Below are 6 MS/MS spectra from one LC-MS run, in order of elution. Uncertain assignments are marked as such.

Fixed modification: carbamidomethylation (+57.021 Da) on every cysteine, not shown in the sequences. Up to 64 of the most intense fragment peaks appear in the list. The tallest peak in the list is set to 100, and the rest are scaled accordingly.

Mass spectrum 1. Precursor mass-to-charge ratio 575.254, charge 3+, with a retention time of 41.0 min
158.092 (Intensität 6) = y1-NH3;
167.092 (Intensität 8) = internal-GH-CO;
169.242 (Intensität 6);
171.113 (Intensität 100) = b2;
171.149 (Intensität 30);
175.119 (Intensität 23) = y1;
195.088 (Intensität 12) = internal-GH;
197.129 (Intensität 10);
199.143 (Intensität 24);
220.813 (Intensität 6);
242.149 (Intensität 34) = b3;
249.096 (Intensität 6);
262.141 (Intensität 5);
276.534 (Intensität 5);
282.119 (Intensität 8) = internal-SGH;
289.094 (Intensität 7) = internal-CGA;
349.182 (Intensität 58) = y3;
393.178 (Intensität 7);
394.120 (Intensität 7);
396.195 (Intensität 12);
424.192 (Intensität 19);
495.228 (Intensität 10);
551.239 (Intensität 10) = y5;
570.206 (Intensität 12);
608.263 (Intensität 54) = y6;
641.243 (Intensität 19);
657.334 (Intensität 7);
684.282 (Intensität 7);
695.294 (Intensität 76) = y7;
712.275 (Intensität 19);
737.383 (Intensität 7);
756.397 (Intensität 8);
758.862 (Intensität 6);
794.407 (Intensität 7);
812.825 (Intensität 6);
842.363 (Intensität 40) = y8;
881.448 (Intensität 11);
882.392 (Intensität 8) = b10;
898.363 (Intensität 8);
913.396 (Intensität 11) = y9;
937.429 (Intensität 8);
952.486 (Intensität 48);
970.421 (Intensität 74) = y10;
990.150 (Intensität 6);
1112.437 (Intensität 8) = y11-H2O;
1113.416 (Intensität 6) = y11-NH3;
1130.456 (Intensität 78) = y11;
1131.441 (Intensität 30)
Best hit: VAAASGHCGAFSGSDSSR (firm, 99%)
Monoisotopic mass: 1722.7380 Da | From protein: Constitutive coactivator of PPAR-gamma-like protein 1 (FAM120A, Q9NZB2) | Order not shown by the fragments: V1-A2, A4-H7, S14-D15

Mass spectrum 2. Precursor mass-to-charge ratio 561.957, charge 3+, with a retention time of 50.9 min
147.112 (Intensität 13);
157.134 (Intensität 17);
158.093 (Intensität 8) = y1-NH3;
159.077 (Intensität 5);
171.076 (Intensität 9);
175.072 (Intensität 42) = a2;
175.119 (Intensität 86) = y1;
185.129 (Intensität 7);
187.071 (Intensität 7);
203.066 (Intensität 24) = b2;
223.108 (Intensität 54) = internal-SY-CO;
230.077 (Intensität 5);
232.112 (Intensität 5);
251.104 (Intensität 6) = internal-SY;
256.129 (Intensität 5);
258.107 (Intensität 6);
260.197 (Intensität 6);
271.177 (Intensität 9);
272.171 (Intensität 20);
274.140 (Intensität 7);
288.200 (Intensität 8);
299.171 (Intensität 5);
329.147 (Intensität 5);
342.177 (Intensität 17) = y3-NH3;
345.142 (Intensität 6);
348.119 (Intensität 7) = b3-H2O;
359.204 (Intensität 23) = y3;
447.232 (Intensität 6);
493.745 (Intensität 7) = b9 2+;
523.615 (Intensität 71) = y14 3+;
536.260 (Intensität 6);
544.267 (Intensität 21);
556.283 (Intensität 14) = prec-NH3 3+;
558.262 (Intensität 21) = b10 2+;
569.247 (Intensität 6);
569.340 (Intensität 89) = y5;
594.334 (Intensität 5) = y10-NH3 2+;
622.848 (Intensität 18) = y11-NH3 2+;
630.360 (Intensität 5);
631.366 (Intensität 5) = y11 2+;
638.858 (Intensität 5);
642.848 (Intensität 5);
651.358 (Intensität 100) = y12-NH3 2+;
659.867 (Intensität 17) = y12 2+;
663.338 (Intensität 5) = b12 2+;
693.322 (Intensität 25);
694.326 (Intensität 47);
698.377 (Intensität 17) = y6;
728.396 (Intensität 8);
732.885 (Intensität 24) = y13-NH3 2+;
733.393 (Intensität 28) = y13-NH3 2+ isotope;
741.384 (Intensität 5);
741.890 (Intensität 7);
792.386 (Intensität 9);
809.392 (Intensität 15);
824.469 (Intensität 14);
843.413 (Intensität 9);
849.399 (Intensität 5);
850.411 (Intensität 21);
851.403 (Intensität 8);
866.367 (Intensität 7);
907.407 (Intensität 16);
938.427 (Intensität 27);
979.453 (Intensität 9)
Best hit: DSYGGPPRREPLPSR (firm, 99%)
Monoisotopic mass: 1682.8489 Da | Order not shown by the fragments: G5-R9, P11-L12, P13-S14

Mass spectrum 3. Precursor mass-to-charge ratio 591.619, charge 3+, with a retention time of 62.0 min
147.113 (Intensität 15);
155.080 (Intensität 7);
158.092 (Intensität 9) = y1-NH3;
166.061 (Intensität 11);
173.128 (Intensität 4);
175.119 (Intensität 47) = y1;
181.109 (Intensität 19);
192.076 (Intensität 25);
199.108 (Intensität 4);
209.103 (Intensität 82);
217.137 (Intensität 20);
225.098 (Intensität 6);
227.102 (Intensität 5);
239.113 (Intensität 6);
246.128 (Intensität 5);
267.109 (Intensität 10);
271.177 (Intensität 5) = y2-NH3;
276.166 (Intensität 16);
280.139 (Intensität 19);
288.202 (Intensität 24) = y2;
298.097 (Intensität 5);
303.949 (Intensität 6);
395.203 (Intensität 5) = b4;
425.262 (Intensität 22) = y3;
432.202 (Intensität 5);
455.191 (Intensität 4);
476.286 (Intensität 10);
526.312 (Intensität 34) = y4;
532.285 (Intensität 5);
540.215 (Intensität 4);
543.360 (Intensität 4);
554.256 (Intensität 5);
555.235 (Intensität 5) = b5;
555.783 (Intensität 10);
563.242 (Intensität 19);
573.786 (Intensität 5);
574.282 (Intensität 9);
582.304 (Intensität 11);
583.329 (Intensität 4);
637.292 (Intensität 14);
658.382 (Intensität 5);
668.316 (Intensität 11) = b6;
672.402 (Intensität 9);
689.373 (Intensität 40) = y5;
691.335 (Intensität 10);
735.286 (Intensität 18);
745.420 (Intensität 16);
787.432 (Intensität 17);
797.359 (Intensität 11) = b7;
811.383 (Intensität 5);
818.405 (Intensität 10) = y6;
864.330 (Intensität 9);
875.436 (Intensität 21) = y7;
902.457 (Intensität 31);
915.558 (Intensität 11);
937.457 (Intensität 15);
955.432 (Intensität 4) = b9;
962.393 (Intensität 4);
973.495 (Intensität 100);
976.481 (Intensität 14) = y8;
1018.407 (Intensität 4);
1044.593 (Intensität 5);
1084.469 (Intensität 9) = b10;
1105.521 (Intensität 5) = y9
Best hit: ASVHCLETGEYTHIR (firm, 99%)
Monoisotopic mass: 1771.8312 Da | From protein: THO complex subunit 2 (THOC2, Q8NI27) | Order not shown by the fragments: A1-H4

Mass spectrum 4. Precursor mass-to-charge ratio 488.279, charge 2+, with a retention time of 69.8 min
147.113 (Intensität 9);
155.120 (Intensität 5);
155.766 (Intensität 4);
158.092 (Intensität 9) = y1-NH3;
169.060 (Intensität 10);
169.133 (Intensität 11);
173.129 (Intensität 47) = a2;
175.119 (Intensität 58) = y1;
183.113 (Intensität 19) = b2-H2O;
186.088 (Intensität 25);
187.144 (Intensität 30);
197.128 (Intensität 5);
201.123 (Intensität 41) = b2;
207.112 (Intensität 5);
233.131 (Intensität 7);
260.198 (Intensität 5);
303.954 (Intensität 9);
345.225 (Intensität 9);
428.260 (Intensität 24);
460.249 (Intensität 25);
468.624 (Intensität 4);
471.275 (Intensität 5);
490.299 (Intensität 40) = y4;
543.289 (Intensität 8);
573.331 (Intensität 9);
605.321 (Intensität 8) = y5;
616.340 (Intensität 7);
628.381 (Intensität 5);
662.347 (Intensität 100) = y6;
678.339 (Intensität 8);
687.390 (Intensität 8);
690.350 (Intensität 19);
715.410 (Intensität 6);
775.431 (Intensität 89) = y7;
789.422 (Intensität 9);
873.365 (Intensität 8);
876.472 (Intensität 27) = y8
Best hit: VTLGDTLTR (firm, 99%)
Monoisotopic mass: 974.5397 Da | From protein: Apoptotic chromatin condensation inducer in the nucleus (ACIN1, Q9UKV3) | Order not shown by the fragments: T6-T8

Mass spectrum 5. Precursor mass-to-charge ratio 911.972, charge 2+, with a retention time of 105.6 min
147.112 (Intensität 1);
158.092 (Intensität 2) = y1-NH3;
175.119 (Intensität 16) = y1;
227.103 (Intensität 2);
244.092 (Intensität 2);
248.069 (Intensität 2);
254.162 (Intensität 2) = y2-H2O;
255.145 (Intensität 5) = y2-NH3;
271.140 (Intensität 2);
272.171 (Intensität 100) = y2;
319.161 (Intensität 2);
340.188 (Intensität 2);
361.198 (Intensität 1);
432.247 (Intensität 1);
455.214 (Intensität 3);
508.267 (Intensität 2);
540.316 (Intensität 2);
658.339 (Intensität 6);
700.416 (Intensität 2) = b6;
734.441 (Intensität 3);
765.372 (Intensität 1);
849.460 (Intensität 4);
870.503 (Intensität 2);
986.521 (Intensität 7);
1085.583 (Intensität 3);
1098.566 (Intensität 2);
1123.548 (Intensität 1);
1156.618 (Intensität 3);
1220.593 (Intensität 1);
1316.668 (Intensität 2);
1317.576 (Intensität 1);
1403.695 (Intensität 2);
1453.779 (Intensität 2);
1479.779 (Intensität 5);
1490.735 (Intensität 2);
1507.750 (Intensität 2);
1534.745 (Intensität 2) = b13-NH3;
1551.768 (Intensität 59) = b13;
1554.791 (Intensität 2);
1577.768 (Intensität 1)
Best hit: YPLAVRPFYTMPDPR (tentative, 60%); none of these (tentative, 40%)

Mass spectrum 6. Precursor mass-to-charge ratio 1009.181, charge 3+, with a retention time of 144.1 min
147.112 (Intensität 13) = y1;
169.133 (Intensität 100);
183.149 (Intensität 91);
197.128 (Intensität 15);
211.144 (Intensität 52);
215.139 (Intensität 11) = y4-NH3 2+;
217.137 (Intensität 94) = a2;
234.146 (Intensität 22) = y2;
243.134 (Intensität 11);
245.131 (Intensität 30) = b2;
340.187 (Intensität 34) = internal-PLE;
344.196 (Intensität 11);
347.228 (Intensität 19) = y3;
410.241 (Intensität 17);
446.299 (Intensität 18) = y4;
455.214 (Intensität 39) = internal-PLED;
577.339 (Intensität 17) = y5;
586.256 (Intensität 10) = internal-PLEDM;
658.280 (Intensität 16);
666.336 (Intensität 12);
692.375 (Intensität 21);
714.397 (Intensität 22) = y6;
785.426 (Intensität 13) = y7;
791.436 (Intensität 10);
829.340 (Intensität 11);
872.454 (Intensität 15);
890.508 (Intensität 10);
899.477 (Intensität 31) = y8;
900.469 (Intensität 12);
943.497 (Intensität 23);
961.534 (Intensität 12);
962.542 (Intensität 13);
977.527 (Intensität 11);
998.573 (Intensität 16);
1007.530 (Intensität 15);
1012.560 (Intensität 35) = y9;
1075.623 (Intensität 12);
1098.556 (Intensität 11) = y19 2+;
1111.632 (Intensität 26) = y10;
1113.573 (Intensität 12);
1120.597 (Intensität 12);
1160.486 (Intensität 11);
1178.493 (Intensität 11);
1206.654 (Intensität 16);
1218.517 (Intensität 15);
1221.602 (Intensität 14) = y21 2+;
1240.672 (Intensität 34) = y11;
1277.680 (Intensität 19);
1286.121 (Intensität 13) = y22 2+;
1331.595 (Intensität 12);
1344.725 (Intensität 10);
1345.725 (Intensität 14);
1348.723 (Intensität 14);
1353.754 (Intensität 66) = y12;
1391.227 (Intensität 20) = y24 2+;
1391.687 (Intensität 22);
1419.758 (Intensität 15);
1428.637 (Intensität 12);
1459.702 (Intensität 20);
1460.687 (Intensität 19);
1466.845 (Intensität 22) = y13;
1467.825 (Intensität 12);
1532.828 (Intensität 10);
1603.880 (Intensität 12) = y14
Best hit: IMPLEDMNEFTTHILEVINAHMVLSK (firm, 99%)
Monoisotopic mass: 3024.5123 Da | From protein: Replication protein A 32 kDa subunit (RPA2, P15927) | Order not shown by the fragments: I1-M2, P3-L4, D6-M7, N8-T12

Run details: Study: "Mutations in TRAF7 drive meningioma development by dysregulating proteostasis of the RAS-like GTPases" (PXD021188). organism=Homo sapiens. The study asks how loss of the E3 ubiquitin ligase TRAF7, mutated in meningioma, rewires the proteome of primary meningeal cells. These shotgun proteome runs likely compare TRAF7 knockdown (shTRAF7) with GFP control knockdown (shGFP), in triplicate. The sample: material: primary meningeal cells; extract: tryptic digest, total proteome. The peptides come from proteins digested with trypsin. Data were collected on Q Exactive HF.